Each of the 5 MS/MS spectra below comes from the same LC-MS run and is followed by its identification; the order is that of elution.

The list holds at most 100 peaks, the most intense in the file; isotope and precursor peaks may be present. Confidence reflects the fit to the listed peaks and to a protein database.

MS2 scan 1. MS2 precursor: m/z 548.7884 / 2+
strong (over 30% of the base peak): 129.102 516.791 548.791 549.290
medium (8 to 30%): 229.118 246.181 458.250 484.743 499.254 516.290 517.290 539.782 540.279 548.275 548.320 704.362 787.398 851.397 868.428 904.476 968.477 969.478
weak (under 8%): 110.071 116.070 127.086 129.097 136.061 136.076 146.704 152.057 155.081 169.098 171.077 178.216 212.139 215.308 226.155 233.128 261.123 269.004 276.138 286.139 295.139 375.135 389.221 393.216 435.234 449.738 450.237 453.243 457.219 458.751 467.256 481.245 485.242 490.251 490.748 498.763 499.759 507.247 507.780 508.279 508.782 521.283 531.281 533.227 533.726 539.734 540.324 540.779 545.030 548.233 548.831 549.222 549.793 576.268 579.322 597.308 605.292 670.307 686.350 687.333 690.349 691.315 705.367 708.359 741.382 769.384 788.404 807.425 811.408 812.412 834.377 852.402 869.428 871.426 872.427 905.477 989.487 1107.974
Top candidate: KPYESVM(+15.99)KV 0.99
Mods: oxidation on M7; Formula: C49H81N11O15S; Bonds covered: 8 of 8; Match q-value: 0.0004
Fragment assignments: y2+ at 246.181; y3+ at 393.216; y5+ at 579.322; y6+ at 708.359; y7+ at 871.426; y8+ at 968.477; y8++ at 484.743; b2+ at 226.155; b3+ at 389.221; b5+ at 605.292; b6+ at 704.362; b7+ at 851.397; b8++ at 490.251; y6-H2O+ at 690.349; y7-CH4SO+ at 807.425; y8-CH4SO+ at 904.476; b6-H2O+ at 686.350; b6-NH3+ at 687.333; b7-CH4SO+ at 787.398; b7-NH3+ at 834.377; b8-H2O++ at 481.245; prec-CH4SO++ at 516.791; prec-H2O++ at 539.782; prec++ at 548.791; int. PYESV at 576.268; immonium Y at 136.076; y8++ isotope at 485.242; prec-CH4SO++ isotope at 517.290; prec-H2O++ isotope at 540.279; prec-H2O++ 2nd isotope at 540.779; prec++ isotope at 549.290; prec++ 2nd isotope at 549.793; b6+ isotope at 705.367; b7-CH4SO+ isotope at 788.404; b7+ isotope at 852.402; y7+ isotope at 872.427; y8-CH4SO+ isotope at 905.477; y8+ isotope at 969.478

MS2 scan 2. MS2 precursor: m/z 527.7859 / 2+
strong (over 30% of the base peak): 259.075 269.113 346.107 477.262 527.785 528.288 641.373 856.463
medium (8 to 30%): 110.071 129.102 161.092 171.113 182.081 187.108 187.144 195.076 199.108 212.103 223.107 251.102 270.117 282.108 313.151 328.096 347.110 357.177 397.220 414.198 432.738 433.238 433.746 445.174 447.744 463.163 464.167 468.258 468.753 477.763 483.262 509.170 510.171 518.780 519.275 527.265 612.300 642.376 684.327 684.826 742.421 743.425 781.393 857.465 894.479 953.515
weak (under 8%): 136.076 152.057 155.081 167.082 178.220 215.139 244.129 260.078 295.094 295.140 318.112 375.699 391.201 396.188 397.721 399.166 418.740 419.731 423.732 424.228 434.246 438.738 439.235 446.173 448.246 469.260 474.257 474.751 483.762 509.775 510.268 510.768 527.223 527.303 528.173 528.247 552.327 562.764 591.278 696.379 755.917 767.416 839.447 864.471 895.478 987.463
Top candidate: TPNTPRNLAA 0.99
Mods: none; Formula: C44H75N15O15; Bonds covered: 7 of 9; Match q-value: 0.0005
Fragment assignments: y2+ at 161.092; y6+ at 641.373; y7+ at 742.421; y8+ at 856.463; y9+ at 953.515; y9++ at 477.262; b2+ at 199.108; b3+ at 313.151; b4+ at 414.198; b7+ at 781.393; b7++ at 391.201; b8+ at 894.479; b8++ at 447.744; b9++ at 483.262; y8-H2O++ at 419.731; y9-H2O++ at 468.258; y9-NH3++ at 468.753; b3-H2O+ at 295.140; b4-H2O+ at 396.188; b8-H2O++ at 438.738; b8-NH3++ at 439.235; b9-H2O++ at 474.257; b9-NH3++ at 474.751; a2+ at 171.113; prec-H2O++ at 518.780; prec-NH3++ at 519.275; prec++ at 527.785; int. PRNLA at 552.327; b8++ isotope at 448.246; y9++ isotope at 477.763; b9++ isotope at 483.762; prec++ isotope at 528.288; y6+ isotope at 642.376; y7+ isotope at 743.425; y8+ isotope at 857.465; b8+ isotope at 895.478

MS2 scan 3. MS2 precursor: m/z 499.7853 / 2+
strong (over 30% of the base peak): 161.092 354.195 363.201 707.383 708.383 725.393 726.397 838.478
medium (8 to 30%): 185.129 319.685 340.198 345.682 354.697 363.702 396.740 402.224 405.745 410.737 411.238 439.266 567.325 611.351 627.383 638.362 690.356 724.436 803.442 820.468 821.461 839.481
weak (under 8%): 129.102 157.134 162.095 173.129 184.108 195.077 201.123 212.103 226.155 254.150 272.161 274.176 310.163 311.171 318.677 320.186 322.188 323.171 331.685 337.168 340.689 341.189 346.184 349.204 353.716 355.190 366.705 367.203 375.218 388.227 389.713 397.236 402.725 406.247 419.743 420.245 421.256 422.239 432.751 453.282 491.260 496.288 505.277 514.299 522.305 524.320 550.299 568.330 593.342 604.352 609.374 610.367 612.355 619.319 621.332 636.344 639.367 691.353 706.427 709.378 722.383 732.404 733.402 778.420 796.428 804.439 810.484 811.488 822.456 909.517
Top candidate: NPKVQASLAA 0.99
Mods: none; Formula: C43H75N13O14; Bonds covered: 8 of 9; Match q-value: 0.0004
Fragment assignments: y2+ at 161.092; y3+ at 274.176; b2+ at 212.103; b3+ at 340.198; b4+ at 439.266; b5+ at 567.325; b6+ at 638.362; b6++ at 319.685; b7+ at 725.393; b7++ at 363.201; b8+ at 838.478; b8++ at 419.743; b9+ at 909.517; b2-NH3+ at 195.077; b3-H2O+ at 322.188; b3-NH3+ at 323.171; b4-H2O+ at 421.256; b4-NH3+ at 422.239; b5-NH3+ at 550.299; b6-NH3+ at 621.332; b6-NH3++ at 311.171; b7-H2O+ at 707.383; b7-H2O++ at 354.195; b8-H2O+ at 820.468; b8-H2O++ at 410.737; a2+ at 184.108; a6+ at 610.367; a8+ at 810.484; int. LA-CO at 157.134; int. SL-CO at 173.129; int. LA at 185.129; int. SL at 201.123; int. PK at 226.155; int. ASL-H2O at 254.150; int. ASL at 272.161; int. PKVQ at 453.282; int. PKVQA at 524.320; int. PKVQAS at 611.351; y2+ isotope at 162.095; b6++ isotope at 320.186; b7-H2O++ isotope at 354.697; b7++ isotope at 363.702; b8-H2O++ isotope at 411.238; b8++ isotope at 420.245; b5+ isotope at 568.330; int. PKVQAS isotope at 612.355; b6+ isotope at 639.367; b7-H2O+ isotope at 708.383; b7+ isotope at 726.397; a8+ isotope at 811.488; b8+ isotope at 839.481

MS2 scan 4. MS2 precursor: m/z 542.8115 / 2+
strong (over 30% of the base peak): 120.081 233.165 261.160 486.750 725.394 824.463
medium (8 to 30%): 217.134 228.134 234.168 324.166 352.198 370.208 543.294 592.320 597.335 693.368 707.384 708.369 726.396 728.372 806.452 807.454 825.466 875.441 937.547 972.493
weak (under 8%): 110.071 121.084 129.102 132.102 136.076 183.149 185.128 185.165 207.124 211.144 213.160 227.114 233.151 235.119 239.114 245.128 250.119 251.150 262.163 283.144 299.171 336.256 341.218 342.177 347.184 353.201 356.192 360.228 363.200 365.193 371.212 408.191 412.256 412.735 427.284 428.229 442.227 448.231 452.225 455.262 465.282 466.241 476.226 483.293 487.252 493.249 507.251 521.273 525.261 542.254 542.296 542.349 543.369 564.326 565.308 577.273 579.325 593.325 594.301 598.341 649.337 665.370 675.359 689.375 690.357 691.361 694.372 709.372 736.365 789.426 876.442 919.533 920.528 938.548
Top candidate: FLVQNIHTL 0.99
Mods: none; Formula: C51H81N13O13; Bonds covered: 8 of 8; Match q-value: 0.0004
Fragment assignments: y1+ at 132.102; y2+ at 233.151; y3+ at 370.208; y4+ at 483.293; y5+ at 597.335; y5++ at 299.171; y6+ at 725.394; y6++ at 363.200; y7+ at 824.463; y7++ at 412.735; y8+ at 937.547; b2+ at 261.160; b3+ at 360.228; y3-H2O+ at 352.198; y4-H2O+ at 465.282; y5-H2O+ at 579.325; y6-H2O+ at 707.384; y6-NH3+ at 708.369; y7-H2O+ at 806.452; y8-H2O+ at 919.533; y8-NH3+ at 920.528; a2+ at 233.165; int. LV-CO at 185.165; int. LV at 213.160; int. VQ at 228.134; int. HT at 239.114; int. IH at 251.150; int. LVQ at 341.218; int. VQN at 342.177; int. QNI at 356.192; int. NIH at 365.193; int. LVQN at 455.262; int. NIHT at 466.241; int. QNIH at 493.249; immonium H at 110.071; immonium F at 120.081; immonium F isotope at 121.084; a2+ isotope at 234.168; b2+ isotope at 262.163; y3-H2O+ isotope at 353.201; y3+ isotope at 371.212; y5+ isotope at 598.341; y6-NH3+ isotope at 709.372; y6+ isotope at 726.396; y7-H2O+ isotope at 807.454; y7+ isotope at 825.466; y8+ isotope at 938.548
Looks chimeric with: IPFYLQPHA [z=2] - b2+ at 211.144; y2+ at 227.114; y3+ at 324.166; y4+ at 452.225; b4+ at 521.273; y5+ at 565.308; y6+ at 728.372; y7+ at 875.441; y8+ at 972.493

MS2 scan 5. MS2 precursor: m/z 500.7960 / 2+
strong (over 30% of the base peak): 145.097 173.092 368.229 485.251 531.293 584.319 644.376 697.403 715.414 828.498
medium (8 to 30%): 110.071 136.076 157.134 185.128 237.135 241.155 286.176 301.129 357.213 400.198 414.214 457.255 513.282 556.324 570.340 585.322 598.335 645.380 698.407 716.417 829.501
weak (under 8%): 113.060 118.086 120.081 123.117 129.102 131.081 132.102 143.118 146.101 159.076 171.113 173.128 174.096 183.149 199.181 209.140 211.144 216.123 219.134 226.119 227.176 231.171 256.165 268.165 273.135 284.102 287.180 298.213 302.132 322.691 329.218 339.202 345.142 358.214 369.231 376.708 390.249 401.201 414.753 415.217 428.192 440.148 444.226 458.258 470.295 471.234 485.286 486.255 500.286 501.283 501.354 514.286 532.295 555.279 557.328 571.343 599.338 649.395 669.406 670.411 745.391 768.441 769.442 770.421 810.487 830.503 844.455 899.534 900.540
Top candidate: TALAIYHVI 0.99
Mods: none; Formula: C48H77N11O12; Bonds covered: 8 of 8; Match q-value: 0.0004
Fragment assignments: y1+ at 132.102; y2+ at 231.171; y3+ at 368.229; y4+ at 531.293; y5+ at 644.376; y5++ at 322.691; y6+ at 715.414; y7+ at 828.498; y7++ at 414.753; y8+ at 899.534; b2+ at 173.092; b3+ at 286.176; b4+ at 357.213; b5+ at 470.295; b7+ at 770.421; y4-H2O+ at 513.282; b3-H2O+ at 268.165; b4-H2O+ at 339.202; b7-H2O++ at 376.708; a2+ at 145.097; a4+ at 329.218; int. AL-CO at 157.134; int. AL at 185.128; int. HV-CO at 209.140; int. HV at 237.135; int. ALA at 256.165; int. YH-CO at 273.135; int. LAI at 298.213; int. YH at 301.129; int. YHV at 400.198; int. IYH at 414.214; int. AIYH at 485.251; immonium H at 110.071; immonium Y at 136.076; a2+ isotope at 146.101; b2+ isotope at 174.096; b3+ isotope at 287.180; int. YH isotope at 302.132; b4+ isotope at 358.214; y3+ isotope at 369.231; int. YHV isotope at 401.201; int. IYH isotope at 415.217; int. AIYH isotope at 486.255; y4-H2O+ isotope at 514.286; y4+ isotope at 532.295; y5+ isotope at 645.380; y6+ isotope at 716.417; y7+ isotope at 829.501; y7+ 2nd isotope at 830.503; y8+ isotope at 900.540

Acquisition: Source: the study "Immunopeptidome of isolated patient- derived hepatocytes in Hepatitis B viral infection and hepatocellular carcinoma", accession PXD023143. This one is from Homo sapiens. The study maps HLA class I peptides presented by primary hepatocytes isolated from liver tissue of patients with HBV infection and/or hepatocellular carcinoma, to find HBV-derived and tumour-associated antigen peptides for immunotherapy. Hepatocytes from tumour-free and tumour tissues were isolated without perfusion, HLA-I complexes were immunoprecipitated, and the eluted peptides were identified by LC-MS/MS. Sample details: extract: HLA-I bound peptides (immunoprecipitation). Digestion: none; peptides measured without protease treatment. How were the spectra acquired? On Orbitrap Fusion Lumos, using HCD.